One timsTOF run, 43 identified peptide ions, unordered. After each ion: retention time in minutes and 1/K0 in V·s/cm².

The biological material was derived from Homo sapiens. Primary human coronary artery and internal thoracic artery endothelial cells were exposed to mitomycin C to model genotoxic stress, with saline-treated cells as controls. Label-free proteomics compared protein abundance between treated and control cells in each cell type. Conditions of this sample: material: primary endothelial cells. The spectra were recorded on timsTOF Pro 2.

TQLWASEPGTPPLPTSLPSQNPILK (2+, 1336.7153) RT 56.1 min; 1/K0 = 1.381
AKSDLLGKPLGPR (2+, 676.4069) RT 16.8 min; 1/K0 = 0.989
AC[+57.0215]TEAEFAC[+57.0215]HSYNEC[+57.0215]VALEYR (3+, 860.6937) RT 30.6 min; 1/K0 = 0.963
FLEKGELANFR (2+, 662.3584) RT 27.2 min; 1/K0 = 1.000
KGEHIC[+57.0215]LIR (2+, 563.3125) RT 13.4 min; 1/K0 = 0.885
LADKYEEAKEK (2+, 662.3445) RT 6.6 min; 1/K0 = 0.992
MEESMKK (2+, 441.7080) RT 5.6 min; 1/K0 = 0.790
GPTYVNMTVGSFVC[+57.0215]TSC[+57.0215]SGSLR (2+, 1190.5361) RT 47.1 min; 1/K0 = 1.256
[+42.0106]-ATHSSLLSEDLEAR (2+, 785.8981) RT 31.8 min; 1/K0 = 1.084
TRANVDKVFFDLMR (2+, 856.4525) RT 43.9 min; 1/K0 = 1.129
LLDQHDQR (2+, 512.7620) RT 7.1 min; 1/K0 = 0.872
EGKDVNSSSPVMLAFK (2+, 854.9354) RT 33.5 min; 1/K0 = 1.086
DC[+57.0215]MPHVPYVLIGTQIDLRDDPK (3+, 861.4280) RT 51.9 min; 1/K0 = 1.144
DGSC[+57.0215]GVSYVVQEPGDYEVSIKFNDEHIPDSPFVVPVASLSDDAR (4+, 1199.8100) RT 59.4 min; 1/K0 = 1.172
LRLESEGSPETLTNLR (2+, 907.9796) RT 30.1 min; 1/K0 = 1.138
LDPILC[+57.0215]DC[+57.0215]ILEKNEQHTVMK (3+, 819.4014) RT 37.2 min; 1/K0 = 1.049
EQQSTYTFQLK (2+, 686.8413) RT 26.1 min; 1/K0 = 0.994
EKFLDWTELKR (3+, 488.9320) RT 33.6 min; 1/K0 = 0.797
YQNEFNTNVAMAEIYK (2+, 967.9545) RT 41.4 min; 1/K0 = 1.157
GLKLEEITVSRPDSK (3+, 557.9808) RT 24.9 min; 1/K0 = 0.849
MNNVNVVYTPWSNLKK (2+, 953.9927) RT 38.3 min; 1/K0 = 1.166
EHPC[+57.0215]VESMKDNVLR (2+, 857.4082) RT 17.5 min; 1/K0 = 1.100
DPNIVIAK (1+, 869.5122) RT 17.1 min; 1/K0 = 1.125
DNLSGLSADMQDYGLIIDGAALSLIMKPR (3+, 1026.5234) RT 63.6 min; 1/K0 = 1.253
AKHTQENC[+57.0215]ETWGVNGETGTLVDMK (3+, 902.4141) RT 29.1 min; 1/K0 = 0.977
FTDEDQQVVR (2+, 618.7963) RT 12.7 min; 1/K0 = 0.925
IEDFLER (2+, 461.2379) RT 26.0 min; 1/K0 = 0.811
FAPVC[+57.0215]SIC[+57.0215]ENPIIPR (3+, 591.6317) RT 45.0 min; 1/K0 = 0.933
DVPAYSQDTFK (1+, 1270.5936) RT 20.5 min; 1/K0 = 1.547
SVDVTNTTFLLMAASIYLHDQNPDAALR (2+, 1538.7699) RT 62.2 min; 1/K0 = 1.540
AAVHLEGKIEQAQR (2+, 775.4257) RT 12.2 min; 1/K0 = 1.078
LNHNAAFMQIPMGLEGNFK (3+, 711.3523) RT 51.2 min; 1/K0 = 0.882
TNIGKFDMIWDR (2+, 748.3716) RT 41.1 min; 1/K0 = 1.030
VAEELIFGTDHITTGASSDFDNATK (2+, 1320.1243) RT 43.4 min; 1/K0 = 1.386
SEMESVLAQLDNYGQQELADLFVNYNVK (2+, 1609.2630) RT 63.8 min; 1/K0 = 1.481
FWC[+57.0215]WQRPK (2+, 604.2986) RT 25.8 min; 1/K0 = 0.925
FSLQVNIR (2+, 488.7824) RT 36.2 min; 1/K0 = 0.835
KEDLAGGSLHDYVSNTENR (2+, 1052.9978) RT 19.1 min; 1/K0 = 1.186
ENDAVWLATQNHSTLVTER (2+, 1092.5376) RT 33.5 min; 1/K0 = 1.231
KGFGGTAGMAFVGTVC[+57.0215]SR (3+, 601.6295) RT 33.6 min; 1/K0 = 0.830
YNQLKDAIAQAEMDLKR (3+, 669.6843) RT 41.8 min; 1/K0 = 0.944
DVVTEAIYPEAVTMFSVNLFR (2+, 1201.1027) RT 63.6 min; 1/K0 = 1.306
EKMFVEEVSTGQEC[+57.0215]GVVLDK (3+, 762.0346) RT 34.4 min; 1/K0 = 0.925